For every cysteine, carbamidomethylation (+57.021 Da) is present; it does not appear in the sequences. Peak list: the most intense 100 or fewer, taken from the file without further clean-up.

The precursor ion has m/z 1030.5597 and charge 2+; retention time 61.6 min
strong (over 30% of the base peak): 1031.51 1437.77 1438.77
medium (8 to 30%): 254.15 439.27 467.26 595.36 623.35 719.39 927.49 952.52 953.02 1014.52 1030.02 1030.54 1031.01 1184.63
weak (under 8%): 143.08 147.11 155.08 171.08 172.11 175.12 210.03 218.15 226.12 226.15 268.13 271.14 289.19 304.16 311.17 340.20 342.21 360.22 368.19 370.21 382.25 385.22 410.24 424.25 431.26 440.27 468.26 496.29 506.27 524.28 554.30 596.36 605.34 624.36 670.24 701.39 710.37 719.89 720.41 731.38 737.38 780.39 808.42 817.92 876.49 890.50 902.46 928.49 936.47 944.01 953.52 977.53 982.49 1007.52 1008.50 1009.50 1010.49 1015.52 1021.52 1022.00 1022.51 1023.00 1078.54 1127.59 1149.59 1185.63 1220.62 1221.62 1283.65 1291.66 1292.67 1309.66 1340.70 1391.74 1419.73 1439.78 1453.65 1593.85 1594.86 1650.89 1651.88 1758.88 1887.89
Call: GVPGVGGVPGVGISPEAQAAAAAK (prob. 99%)
Mods: none
Formula: C90H150N26O29
Monoisotopic mass: 2059.1062 Da
Protein: Elastin (ELN, P15502)
Residues: 425-448
Annotation: 147.11 (y1); 218.15 (y2); 289.19 (y3); 360.22 (y4); 431.26 (y5); 701.39 (y8); 927.49 (y10); 1014.52 (y11); 1184.63 (y13); 1437.77 (y16); 719.39 (y16(2+)); 1593.85 (y18); 1650.89 (y19); 952.52 (y22(2+)); 254.15 (b3); 311.17 (b4); 410.24 (b5); 467.26 (b6); 524.28 (b7); 623.35 (b8); 720.41 (b9); 876.49 (b11); 342.21 (y4-H2O); 710.37 (y16-H2O(2+)); 944.01 (y22-NH3(2+)); 506.27 (b7-H2O); 605.34 (b8-H2O); 226.15 (a3); 382.25 (a5); 439.27 (a6); 496.29 (a7); 595.36 (a8); 143.08 (int(AA)); 155.08 (int(PG)); 271.14 (int(AQA)); 368.19 (int(PGVGG)); 424.25 (int(PGVGI)); 440.27 (a6 M+1); 468.26 (b6 M+1); 596.36 (a8 M+1); 624.36 (b8 M+1); 719.89 (y16(2+) M+1); 928.49 (y10 M+1); 953.02 (y22(2+) M+1); 953.52 (y22(2+) M+2); 1015.52 (y11 M+1); 1185.63 (y13 M+1); 1438.77 (y16 M+1); 1439.78 (y16 M+2); 1594.86 (y18 M+1)

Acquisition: Origin (species): Homo sapiens. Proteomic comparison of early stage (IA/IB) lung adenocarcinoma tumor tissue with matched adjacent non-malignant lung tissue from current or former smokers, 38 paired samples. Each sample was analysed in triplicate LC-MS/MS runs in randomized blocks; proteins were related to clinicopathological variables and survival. The sample: material: lung tissue; clinical group: adjacent non-malignant lung tissue; method: nanoLC-MS/MS, Q Exactive Plus, data-dependent, label-free. Fragmentation: HCD.